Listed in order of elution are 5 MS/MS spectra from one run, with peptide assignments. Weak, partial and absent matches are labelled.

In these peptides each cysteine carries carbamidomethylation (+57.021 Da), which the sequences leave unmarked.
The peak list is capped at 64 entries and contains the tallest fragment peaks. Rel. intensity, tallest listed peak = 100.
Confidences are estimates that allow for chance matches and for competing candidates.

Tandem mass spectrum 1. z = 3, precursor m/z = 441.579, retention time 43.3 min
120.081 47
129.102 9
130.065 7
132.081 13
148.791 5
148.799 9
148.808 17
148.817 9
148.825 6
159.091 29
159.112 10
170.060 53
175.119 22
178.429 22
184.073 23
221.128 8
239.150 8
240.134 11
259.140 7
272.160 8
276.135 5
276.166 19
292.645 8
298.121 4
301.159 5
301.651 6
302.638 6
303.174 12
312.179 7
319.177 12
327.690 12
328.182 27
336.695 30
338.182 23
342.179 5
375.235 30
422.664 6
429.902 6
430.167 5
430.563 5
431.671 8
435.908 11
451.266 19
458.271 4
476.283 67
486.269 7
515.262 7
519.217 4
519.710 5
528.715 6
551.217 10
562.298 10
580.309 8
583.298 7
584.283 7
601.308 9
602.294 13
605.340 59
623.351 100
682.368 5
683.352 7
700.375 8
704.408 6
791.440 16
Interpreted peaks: 175.119 [y1], 276.166 [y2], 375.235 [y3], 476.283 [y4], 623.351 [y5], 312.179 [y5^2], 791.440 [y7], 601.308 [b5], 301.159 [b5^2], 700.375 [b6], 259.140 [y2-NH3], 458.271 [y4-H2O], 605.340 [y5-H2O], 303.174 [y5-H2O^2], 704.408 [y6-H2O], 239.150 [b2-H2O], 240.134 [b2-NH3], 120.081 [b2-H2O^2], 515.262 [b4-NH3], 583.298 [b5-H2O], 584.283 [b5-NH3], 292.645 [b5-NH3^2], 682.368 [b6-H2O], 683.352 [b6-NH3], 342.179 [b6-NH3^2], 276.135 [internal FQ]
Leading candidate: QKFQS(-h2o)VFTVTR
Est. probability: 90%
Mods: dehydration on S5; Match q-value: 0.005; Source protein: Complement C1q subcomponent subunit C (C1QC, P02747)

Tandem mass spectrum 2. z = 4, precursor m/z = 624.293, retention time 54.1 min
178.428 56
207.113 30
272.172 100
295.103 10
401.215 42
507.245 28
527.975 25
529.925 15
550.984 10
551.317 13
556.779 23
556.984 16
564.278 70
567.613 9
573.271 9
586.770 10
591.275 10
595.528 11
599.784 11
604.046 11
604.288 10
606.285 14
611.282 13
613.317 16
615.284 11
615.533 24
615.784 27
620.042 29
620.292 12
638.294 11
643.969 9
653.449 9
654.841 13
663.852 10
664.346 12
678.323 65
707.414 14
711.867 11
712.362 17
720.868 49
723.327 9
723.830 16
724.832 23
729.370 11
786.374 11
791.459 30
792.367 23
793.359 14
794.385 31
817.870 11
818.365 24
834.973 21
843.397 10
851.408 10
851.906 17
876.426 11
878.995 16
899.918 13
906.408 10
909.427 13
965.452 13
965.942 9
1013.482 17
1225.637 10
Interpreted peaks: 272.172 [y2], 401.215 [y3], 564.278 [y4], 678.323 [y5], 792.367 [y6], 906.408 [y7], 876.426 [b7], 1013.482 [b8], 507.245 [b8^2], 556.779 [b9^2], 1225.637 [b10], 613.317 [b10^2], 663.852 [b11^2], 720.868 [b12^2], 794.385 [b13^2], 529.925 [b13^3], 851.408 [b14^2], 965.452 [b16^2], 643.969 [b16^3], 654.841 [b11-H2O^2], 711.867 [b12-H2O^2], 899.918 [b15-NH3^2], 712.362 [b12-H2O^2 M+1], 851.906 [b14^2 M+1]
Leading candidate: DQTIRFDHVITNM(ox)NNNYEPR at M+1
Est. probability: 80%
Could also be: none of these (confidence 20%)

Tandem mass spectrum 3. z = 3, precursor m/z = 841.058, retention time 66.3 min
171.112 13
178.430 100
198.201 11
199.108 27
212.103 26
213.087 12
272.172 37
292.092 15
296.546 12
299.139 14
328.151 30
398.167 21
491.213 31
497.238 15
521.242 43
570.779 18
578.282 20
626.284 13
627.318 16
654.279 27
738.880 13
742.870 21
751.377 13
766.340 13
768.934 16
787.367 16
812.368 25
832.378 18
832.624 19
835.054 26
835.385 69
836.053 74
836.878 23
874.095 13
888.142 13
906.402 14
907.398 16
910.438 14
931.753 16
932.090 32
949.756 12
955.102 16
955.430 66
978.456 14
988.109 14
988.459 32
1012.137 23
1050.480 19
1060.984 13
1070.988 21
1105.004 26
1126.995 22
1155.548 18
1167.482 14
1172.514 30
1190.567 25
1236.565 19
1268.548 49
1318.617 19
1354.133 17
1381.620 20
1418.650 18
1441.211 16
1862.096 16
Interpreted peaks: 272.172 [y2], 906.402 [y7], 1167.482 [y9], 1268.548 [y10], 1381.620 [y11], 521.242 [b8^2], 570.779 [b9^2], 627.318 [b10^2], 1060.984 [b17^2], 835.054 [prec-H2O^3], 835.385 [prec-NH3^3], 907.398 [y7 M+1]
Leading candidate: DQT(fo)IRFDHVITNM(ox)NNNYEPR
Est. probability: 25%
Could also be: (fo)-DQTIRFDHVITNM(ox)NNNYEPR (confidence 10%); none of these (confidence 65%)

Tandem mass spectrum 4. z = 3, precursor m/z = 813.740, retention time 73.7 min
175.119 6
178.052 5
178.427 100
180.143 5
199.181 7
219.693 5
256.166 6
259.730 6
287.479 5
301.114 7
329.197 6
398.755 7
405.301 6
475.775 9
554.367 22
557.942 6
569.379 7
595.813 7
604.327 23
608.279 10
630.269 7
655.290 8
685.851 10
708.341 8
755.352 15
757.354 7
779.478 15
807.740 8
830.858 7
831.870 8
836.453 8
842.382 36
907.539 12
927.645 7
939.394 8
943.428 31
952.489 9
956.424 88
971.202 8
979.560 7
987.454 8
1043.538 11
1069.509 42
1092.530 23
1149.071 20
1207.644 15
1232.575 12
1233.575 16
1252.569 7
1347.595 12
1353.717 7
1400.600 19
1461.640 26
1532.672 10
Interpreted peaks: 175.119 [y1], 608.279 [y4], 755.352 [y5], 842.382 [y6], 956.424 [y7], 1069.509 [y8], 1232.575 [y9], 1347.595 [y10], 1461.640 [y11], 1532.672 [y12], 943.428 [y15^2], 1092.530 [y18^2], 1149.071 [y19^2], 256.166 [b3], 554.367 [b6], 779.478 [b8], 907.539 [b9], 1207.644 [b12], 604.327 [b12^2], 685.851 [b13^2], 939.394 [y7-NH3], 595.813 [b12-NH3^2], 807.740 [prec-H2O^3], 301.114 [internal AND], 1233.575 [y9 M+1]
Leading candidate: AALGKLPQQANDYLNSFNW(kyn)ER
Est. probability: 85%
Could also be: none of these (confidence 15%)
Mods: oxidation to kynurenine on W19; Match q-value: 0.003; Source protein: Apolipoprotein B-100 (APOB, P04114)

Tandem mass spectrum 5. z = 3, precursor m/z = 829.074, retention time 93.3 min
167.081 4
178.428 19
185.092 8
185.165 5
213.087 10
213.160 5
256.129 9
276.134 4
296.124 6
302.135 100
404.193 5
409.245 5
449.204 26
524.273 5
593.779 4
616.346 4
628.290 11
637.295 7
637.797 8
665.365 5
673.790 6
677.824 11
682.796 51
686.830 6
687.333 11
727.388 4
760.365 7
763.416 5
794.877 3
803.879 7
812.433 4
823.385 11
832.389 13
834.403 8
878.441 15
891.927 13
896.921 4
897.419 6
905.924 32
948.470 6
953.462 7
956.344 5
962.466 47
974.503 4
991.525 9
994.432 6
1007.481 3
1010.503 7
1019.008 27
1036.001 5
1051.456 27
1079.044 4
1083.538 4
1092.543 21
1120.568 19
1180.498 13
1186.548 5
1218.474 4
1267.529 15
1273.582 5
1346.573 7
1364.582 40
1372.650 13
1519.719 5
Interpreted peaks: 302.135 [y3], 449.204 [y4], 727.388 [b6], 1186.548 [b11], 593.779 [b11^2], 1273.582 [b12], 637.295 [b12^2], 1372.650 [b13], 686.830 [b13^2], 1519.719 [b14], 760.365 [b14^2], 803.879 [b15^2], 832.389 [b16^2], 905.924 [b17^2], 962.466 [b18^2], 1019.008 [b19^2], 1092.543 [b20^2], 628.290 [b12-H2O^2], 677.824 [b13-H2O^2], 794.877 [b15-H2O^2], 896.921 [b17-H2O^2], 897.419 [b17-NH3^2], 953.462 [b18-H2O^2], 1010.503 [b19-NH3^2], 1083.538 [b20-H2O^2], 185.092 [internal PS(fo)-CO], 213.087 [internal PS(fo)], 637.797 [b12^2 M+1]
Leading candidate: KGHIYQGSEADSVFSGFLIFPS(fo)A
Est. probability: 85%
Could also be: none of these (confidence 15%)
Mods: formylation on S22; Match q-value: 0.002; Source protein: Complement C1q subcomponent subunit A (C1QA, P02745)

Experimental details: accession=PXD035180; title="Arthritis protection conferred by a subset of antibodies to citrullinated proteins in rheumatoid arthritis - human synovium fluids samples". The analysed material came from Homo sapiens. The sample: material: synovial fluid, immunoprecipitated; clinical group: rheumatoid arthritis. Digestion enzyme: trypsin. The mass spectrometer used was Orbitrap Fusion Lumos, with HCD as the fragmentation method.